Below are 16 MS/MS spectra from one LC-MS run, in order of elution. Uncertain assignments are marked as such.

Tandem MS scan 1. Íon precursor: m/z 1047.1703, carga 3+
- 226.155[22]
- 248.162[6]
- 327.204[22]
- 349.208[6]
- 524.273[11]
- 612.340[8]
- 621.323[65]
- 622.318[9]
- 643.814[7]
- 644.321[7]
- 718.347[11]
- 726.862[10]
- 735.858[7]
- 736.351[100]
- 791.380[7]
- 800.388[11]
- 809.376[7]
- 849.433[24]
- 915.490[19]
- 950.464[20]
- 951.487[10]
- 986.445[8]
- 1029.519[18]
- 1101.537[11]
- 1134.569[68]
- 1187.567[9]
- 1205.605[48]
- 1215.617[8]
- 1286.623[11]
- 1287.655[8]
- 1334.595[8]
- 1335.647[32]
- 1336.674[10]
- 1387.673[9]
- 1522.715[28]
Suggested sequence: TPKPTSTTTGENATTESTEASPTLN[Deamidated]GNTTTK
Conf.: 98%
Calculated monoisotopic mass: 3138.4688 Da; Explained intensity: 82%; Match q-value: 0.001
Ion assignments: 226.155 -> int(PK); 248.162 -> y2; 327.204 -> b3; 349.208 -> y3; 524.273 -> y10++; 612.340 -> b6; 621.323 -> y6; 643.814 -> b13++; 644.321 -> b13++ isotope; 718.347 -> y14++; 735.858 -> b15-H2O++; 736.351 -> y7; 800.388 -> b16-H2O++; 809.376 -> b16++; 849.433 -> y8; 915.490 -> b9; 950.464 -> y9; 1029.519 -> y10-H2O; 1101.537 -> b11; 1134.569 -> y11; 1205.605 -> y12; 1286.623 -> b13; 1387.673 -> b14; 1522.715 -> y15

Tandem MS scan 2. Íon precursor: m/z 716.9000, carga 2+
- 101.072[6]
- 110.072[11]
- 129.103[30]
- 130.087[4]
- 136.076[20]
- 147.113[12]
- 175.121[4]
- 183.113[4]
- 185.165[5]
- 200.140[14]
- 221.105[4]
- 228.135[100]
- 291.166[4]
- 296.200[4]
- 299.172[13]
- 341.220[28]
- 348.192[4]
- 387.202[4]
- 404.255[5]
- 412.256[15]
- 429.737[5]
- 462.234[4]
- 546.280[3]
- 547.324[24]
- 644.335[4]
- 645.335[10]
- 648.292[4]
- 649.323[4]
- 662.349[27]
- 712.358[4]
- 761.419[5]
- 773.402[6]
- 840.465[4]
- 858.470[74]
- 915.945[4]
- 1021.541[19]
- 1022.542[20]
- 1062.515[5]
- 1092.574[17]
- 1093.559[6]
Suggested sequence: LNIAYPVN[Deamidated]GSQKK
Conf.: 98%
Calculated monoisotopic mass: 1431.7722 Da; Explained intensity: 83%; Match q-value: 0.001
Ion assignments: 101.072 -> immonium Q; 129.103 -> y1-H2O; 130.087 -> y1-NH3; 136.076 -> immonium Y; 147.113 -> y1; 200.140 -> a2; 228.135 -> b2; 299.172 -> int(NIA); 341.220 -> b3; 348.192 -> int(IAY); 412.256 -> b4; 429.737 -> y8++; 462.234 -> int(NIAY); 547.324 -> y5; 644.335 -> y6-H2O; 662.349 -> y6; 761.419 -> y7; 840.465 -> y8-H2O; 858.470 -> y8; 1021.541 -> y9; 1022.542 -> y9 isotope; 1092.574 -> y10

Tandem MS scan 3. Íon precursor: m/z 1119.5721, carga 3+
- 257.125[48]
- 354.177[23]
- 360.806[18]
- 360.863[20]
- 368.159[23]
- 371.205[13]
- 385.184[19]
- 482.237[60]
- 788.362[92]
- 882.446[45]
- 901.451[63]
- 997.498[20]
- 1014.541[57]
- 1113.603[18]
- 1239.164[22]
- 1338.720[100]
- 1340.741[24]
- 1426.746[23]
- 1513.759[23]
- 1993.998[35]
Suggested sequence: LQQQQQQPQQQPQQQSSPQVIISNNNSPR
Conf.: 90%
Calculated monoisotopic mass: 3355.6617 Da; Explained intensity: 78%; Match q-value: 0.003
Ion assignments: 257.125 -> int(QQ); 354.177 -> int(QQP); 385.184 -> int(QQQ); 482.237 -> int(QQQP); 788.362 -> y7; 882.446 -> b7; 901.451 -> y8; 997.498 -> y18++; 1014.541 -> y9; 1113.603 -> y10; 1338.720 -> y12; 1993.998 -> y18

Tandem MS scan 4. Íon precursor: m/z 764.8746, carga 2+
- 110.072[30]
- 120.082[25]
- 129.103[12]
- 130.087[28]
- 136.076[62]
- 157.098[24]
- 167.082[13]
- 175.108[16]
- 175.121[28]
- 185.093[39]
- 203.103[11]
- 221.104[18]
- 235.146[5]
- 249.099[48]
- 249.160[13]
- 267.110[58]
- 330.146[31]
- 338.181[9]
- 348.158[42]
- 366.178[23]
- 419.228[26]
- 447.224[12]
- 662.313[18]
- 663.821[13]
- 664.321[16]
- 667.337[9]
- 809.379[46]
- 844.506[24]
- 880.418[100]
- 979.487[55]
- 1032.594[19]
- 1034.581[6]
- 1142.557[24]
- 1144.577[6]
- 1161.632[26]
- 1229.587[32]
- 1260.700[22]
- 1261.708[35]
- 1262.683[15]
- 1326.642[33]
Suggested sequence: TTPSYVAFNETE[Methyl]R
Conf.: 85%
Alternatives: anything else, probability 15%
Calculated monoisotopic mass: 1527.7205 Da; Explained intensity: 59%; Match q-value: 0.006
Ion assignments: 120.082 -> immonium F; 136.076 -> immonium Y; 175.108 -> a2; 175.121 -> y1; 185.093 -> b2-H2O; 203.103 -> b2; 330.146 -> int(PSY-H2O); 348.158 -> int(PSY); 419.228 -> y3; 447.224 -> int(PSYV); 662.313 -> y5; 663.821 -> y11++; 664.321 -> y11++ isotope; 809.379 -> y6; 880.418 -> y7; 979.487 -> y8; 1142.557 -> y9; 1229.587 -> y10; 1326.642 -> y11

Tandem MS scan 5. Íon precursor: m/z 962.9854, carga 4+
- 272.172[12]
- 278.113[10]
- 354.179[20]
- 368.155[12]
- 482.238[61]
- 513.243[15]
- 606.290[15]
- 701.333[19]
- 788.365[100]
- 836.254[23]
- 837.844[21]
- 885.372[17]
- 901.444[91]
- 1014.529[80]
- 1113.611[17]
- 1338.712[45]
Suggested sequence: NYSQLQQQQQQPQQQPQQQSSPQVIISNNNSPR
Conf.: 90%
Calculated monoisotopic mass: 3847.8586 Da; Explained intensity: 87%; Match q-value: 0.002
Ion assignments: 272.172 -> y2; 278.113 -> b2; 354.179 -> int(QQP); 482.238 -> int(QQQP); 513.243 -> int(QQQQ); 606.290 -> b5; 701.333 -> y6; 788.365 -> y7; 901.444 -> y8; 1014.529 -> y9; 1113.611 -> y10; 1338.712 -> y12

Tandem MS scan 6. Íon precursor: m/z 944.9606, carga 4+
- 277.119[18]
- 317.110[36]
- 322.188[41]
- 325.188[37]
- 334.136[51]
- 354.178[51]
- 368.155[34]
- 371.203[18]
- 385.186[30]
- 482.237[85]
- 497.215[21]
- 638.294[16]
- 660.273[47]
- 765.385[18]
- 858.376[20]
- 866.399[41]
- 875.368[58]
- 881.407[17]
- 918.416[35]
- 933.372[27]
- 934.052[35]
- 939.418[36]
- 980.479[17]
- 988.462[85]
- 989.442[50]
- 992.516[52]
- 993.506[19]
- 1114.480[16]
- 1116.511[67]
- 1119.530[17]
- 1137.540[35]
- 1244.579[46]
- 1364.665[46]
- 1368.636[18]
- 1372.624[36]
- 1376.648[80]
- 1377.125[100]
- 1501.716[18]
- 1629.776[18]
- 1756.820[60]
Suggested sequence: HGSTNYSQLQQQQQQPQQQPQQQSSPQVIISNN
Conf.: 90%
Calculated monoisotopic mass: 3775.7899 Da; Explained intensity: 49%; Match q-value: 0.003
Ion assignments: 317.110 -> y3-NH3; 325.188 -> int(PQV); 334.136 -> y3; 354.178 -> int(QQP); 385.186 -> int(QQQ); 482.237 -> int(QQQP); 497.215 -> b5; 660.273 -> b6; 875.368 -> b8; 918.416 -> b16-H2O++; 988.462 -> b9; 1116.511 -> b10; 1119.530 -> b19++; 1244.579 -> b11; 1372.624 -> b12; 1756.820 -> b15

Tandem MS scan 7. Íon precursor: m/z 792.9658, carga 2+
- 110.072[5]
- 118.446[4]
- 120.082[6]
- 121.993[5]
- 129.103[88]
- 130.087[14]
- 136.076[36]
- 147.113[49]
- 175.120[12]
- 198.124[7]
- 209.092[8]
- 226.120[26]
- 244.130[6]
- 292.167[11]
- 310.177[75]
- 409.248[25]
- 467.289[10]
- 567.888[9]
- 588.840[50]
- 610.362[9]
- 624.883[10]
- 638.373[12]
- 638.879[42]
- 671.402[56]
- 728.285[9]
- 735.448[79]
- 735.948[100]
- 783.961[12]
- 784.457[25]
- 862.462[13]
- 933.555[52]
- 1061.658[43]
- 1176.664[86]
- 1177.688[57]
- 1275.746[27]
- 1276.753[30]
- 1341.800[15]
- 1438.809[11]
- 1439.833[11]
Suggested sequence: DKPLRIPLQDVYK
Conf.: 99%
Calculated monoisotopic mass: 1583.9035 Da; Explained intensity: 79%; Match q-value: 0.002
Ion assignments: 129.103 -> y1-H2O; 130.087 -> y1-NH3; 136.076 -> immonium Y; 147.113 -> y1; 226.120 -> b2-H2O; 244.130 -> b2; 292.167 -> y2-H2O; 310.177 -> y2; 409.248 -> y3; 467.289 -> b8++; 588.840 -> b10++; 610.362 -> b5; 638.373 -> b11++; 671.402 -> y11++; 735.448 -> y12++; 735.948 -> y12++ isotope; 783.961 -> precursor-H2O++; 784.457 -> precursor-NH3++; 862.462 -> y7; 1061.658 -> b9; 1176.664 -> b10; 1275.746 -> b11; 1276.753 -> b11 isotope; 1341.800 -> y11; 1438.809 -> b12

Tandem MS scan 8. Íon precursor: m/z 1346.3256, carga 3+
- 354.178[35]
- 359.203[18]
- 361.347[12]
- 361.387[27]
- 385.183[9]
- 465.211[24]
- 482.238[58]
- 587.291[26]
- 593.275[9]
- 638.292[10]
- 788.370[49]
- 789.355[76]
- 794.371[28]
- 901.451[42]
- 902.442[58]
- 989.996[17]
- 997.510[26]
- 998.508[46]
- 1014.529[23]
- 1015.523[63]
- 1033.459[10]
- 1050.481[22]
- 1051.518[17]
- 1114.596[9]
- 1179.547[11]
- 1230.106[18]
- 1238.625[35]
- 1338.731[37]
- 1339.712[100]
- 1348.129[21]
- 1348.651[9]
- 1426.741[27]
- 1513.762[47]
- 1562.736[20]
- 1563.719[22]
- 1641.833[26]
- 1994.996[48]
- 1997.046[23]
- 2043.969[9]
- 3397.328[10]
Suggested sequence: STNYSQLQQQQQQPQQQPQQQSSPQVIISNNNSPR
Conf.: 90%
Calculated monoisotopic mass: 4035.9383 Da; Explained intensity: 35%; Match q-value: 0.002
Ion assignments: 354.178 -> int(QQP); 359.203 -> y3; 385.183 -> int(QQQ); 482.238 -> int(QQQP); 587.291 -> y5; 788.370 -> y7; 794.371 -> b7; 901.451 -> y8; 997.510 -> y18++; 1014.529 -> y9; 1033.459 -> b9-NH3; 1050.481 -> b9; 1338.731 -> y12; 1562.736 -> b13; 2043.969 -> b17

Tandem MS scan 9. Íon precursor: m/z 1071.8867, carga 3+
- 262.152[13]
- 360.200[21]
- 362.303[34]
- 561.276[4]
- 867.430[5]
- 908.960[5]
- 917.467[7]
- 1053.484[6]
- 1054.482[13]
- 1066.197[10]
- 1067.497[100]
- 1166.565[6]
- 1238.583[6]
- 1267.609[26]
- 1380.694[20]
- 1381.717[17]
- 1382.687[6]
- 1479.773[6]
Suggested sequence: MKETAESYLGKPVNNAVITVPAYFNDGQR via the M+1 peak
Conf.: 85%
Alternatives: anything else, probability 15%
Calculated monoisotopic mass: 3211.5972 Da; Explained intensity: 68%; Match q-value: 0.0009
Ion assignments: 360.200 -> y3; 561.276 -> b5; 867.430 -> b16++; 1053.484 -> b9; 1054.482 -> b9 isotope; 1067.497 -> y9; 1166.565 -> y10; 1267.609 -> y11; 1380.694 -> y12; 1479.773 -> y13

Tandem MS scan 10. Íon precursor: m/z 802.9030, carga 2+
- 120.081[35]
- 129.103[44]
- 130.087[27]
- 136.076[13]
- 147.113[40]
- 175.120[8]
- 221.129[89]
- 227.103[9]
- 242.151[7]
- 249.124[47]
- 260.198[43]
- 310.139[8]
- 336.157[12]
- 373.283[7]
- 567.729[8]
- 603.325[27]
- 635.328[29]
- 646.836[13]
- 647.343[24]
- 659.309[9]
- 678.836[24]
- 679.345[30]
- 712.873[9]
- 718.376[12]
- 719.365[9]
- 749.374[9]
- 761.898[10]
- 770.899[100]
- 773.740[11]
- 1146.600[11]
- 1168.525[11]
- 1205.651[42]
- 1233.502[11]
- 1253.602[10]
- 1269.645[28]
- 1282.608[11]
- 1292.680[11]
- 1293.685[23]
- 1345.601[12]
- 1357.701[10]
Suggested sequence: TFSPEEVSSM[Oxidation]VLLK and a sodium ion in place of a proton (+21.982 Da), position not fixed by the fragments
Conf.: 40%
Alternatives: anything else, probability 60%
Ion assignments: 120.081 -> immonium F; 129.103 -> y1-H2O; 130.087 -> y1-NH3; 147.113 -> y1; 221.129 -> a2; 249.124 -> b2; 260.198 -> y2; 336.157 -> b3; 373.283 -> y3; 603.325 -> y11-CH4SO++; 635.328 -> y11++; 678.836 -> y12++; 770.899 -> precursor-CH4SO++; 1168.525 -> b11-CH4SO; 1205.651 -> y11-CH4SO; 1269.645 -> y11; 1292.680 -> y12-CH4SO; 1345.601 -> b12

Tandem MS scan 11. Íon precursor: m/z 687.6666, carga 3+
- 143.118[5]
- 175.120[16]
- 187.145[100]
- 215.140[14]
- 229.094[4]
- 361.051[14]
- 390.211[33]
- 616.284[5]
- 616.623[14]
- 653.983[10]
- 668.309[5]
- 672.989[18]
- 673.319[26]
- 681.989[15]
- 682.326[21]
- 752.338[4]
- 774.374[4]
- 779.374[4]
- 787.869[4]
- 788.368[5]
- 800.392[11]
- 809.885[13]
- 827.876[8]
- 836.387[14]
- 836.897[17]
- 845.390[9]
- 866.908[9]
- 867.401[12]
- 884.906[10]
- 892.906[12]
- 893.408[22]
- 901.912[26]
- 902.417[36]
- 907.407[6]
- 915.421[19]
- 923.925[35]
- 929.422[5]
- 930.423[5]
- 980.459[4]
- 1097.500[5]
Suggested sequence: unidentified

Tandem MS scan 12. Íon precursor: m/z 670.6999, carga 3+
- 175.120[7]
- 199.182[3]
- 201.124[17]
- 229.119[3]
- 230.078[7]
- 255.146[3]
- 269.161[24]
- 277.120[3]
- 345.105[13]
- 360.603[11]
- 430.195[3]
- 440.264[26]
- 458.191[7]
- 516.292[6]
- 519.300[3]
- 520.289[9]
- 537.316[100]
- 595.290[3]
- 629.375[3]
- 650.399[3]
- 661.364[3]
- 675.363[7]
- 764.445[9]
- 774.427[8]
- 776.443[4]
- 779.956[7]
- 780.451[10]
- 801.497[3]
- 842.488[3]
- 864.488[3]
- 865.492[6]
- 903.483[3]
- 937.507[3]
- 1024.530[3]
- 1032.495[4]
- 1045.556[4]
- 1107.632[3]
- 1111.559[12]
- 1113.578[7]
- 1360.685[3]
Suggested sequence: DNN[Deamidated]LLGKFELTNIPPAPR
Conf.: 95%
Calculated monoisotopic mass: 2009.0582 Da; Explained intensity: 69%; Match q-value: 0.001
Ion assignments: 175.120 -> y1; 201.124 -> int(N[Deamidated]L-CO); 229.119 -> int(N[Deamidated]L); 230.078 -> b2; 255.146 -> y2-NH3; 269.161 -> y5++; 277.120 -> int(FE); 345.105 -> b3; 430.195 -> a4; 440.264 -> y4; 458.191 -> b4; 520.289 -> y5-NH3; 537.316 -> y5; 650.399 -> y6; 764.445 -> y7; 865.492 -> y8; 1032.495 -> b9; 1360.685 -> b12

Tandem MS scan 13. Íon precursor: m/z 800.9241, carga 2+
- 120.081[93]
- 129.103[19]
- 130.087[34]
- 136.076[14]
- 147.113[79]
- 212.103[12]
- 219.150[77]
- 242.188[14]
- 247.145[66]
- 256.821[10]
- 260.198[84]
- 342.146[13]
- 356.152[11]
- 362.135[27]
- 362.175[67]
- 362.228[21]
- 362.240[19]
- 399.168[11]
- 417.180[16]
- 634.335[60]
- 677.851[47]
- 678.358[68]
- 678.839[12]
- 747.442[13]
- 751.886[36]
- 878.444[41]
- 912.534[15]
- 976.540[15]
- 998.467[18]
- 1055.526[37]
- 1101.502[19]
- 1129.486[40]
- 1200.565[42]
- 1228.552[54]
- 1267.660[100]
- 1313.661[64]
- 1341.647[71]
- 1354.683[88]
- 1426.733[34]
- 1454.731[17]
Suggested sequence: VFSPEEISSMVLLK + a sodium ion in place of a proton (+21.982 Da) (site open)
Conf.: 40%
Alternatives: anything else, probability 60%
Ion assignments: 120.081 -> immonium F; 129.103 -> y1-H2O; 130.087 -> y1-NH3; 147.113 -> y1; 219.150 -> a2; 242.188 -> y2-H2O; 247.145 -> b2; 260.198 -> y2; 634.335 -> y11++; 677.851 -> y12++; 678.358 -> y12++ isotope; 1129.486 -> b10; 1200.565 -> a11; 1228.552 -> b11; 1267.660 -> y11; 1341.647 -> b12; 1354.683 -> y12; 1426.733 -> a13; 1454.731 -> b13

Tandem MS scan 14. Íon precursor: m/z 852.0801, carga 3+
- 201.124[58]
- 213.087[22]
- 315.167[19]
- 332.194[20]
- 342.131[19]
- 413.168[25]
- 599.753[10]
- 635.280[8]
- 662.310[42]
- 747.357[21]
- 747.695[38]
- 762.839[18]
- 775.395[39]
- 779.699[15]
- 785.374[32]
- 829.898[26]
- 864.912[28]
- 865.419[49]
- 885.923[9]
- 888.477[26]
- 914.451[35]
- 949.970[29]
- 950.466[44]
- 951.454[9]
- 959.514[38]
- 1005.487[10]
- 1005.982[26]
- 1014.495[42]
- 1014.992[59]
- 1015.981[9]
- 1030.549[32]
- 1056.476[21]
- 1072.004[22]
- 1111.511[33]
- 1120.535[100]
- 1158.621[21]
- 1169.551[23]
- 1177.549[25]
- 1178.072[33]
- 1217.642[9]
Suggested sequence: no reliable match

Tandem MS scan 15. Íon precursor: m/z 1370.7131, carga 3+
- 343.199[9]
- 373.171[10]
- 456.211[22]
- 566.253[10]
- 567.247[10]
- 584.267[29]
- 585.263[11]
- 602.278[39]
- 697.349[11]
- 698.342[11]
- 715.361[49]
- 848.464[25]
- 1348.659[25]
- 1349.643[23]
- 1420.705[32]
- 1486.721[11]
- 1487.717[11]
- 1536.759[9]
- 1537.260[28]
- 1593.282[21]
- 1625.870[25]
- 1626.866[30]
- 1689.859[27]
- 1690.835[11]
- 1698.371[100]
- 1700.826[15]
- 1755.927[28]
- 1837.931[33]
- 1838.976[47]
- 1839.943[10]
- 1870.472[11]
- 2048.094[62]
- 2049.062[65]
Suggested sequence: N[Deamidated]GSITQIPILTMPNDDITHPIPDLTGYITEGQIFIDR
Conf.: 85%
Alternatives: anything else, probability 15%
Calculated monoisotopic mass: 4109.0667 Da; Explained intensity: 67%; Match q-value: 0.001
Ion assignments: 343.199 -> int(ITQ); 373.171 -> b4; 456.211 -> b5-H2O; 584.267 -> b6-H2O; 602.278 -> b6; 697.349 -> b7-H2O; 698.342 -> b7-NH3; 715.361 -> b7; 848.464 -> y7; 1420.705 -> y25++; 1536.759 -> y27++; 1537.260 -> y27++ isotope; 1593.282 -> y28++; 1625.870 -> y14; 1626.866 -> y14 isotope; 1689.859 -> y30-NH3++; 1698.371 -> y30++; 1837.931 -> y16; 2048.094 -> y18

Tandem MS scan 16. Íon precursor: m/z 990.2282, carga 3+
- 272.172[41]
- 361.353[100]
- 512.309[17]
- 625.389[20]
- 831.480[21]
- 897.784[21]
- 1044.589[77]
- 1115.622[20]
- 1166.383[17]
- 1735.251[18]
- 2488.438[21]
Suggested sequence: VADLLLLDVAPLSMGLETAGGVMTTLIPR via the M+2 peak
Conf.: 30%
Alternatives: VADILLLDVAPLSMGLETAGGVMTTLIPR via the M+2 peak, probability 30%; anything else, probability 40%
Ion assignments under the best match: 272.172 -> y2; 512.309 -> b5; 625.389 -> b6; 831.480 -> y7; 1044.589 -> y10; 1115.622 -> y11

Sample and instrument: This sample is of Dictyostelium discoideum origin. The study identifies the PripA-TbcrA complex acting as a Rab GAP cascade during macropinosome maturation in Dictyostelium. Proteins bound to PripA-GFP were pulled down with anti-GFP beads, separated by SDS-PAGE, and each lane was cut into three slices for LC-MS/MS. Enzymatic digestion was performed using trypsin. The spectra come from Q Exactive, and fragmentation was by HCD.